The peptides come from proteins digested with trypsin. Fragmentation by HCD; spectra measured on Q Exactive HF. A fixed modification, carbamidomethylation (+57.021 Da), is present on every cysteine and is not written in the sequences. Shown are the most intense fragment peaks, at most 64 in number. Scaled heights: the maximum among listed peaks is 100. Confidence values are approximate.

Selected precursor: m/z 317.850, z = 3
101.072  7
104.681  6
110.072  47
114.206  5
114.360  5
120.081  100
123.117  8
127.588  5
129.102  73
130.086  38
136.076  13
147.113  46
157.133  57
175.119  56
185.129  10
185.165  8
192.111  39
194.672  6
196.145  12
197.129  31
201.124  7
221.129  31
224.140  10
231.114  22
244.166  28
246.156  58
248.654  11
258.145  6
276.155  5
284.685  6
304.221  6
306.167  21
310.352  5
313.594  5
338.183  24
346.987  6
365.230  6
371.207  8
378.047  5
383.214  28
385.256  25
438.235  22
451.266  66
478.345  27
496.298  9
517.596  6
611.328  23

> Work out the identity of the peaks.
y1 +R at 175.119, y2 +A at 246.156, y3 +H at 383.214, y3^2+ at 192.111, y4 +L at 496.298, y4^2+ at 248.654, y5 +D at 611.328, y5^2+ at 306.167, b2-H2O at 224.140, b4-H2O at 438.235, a1 at 101.072, imm. H at 110.072

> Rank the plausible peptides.
QLVDLHAR - 99%

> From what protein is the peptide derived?
Phospholipid hydroperoxide glutathione peroxidase GPX4 (GPX4, P36969), residues 82 to 89.

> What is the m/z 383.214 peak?
That's y3 at m/z 383.214, in other words the last 3 residues (HAR), charge 1+.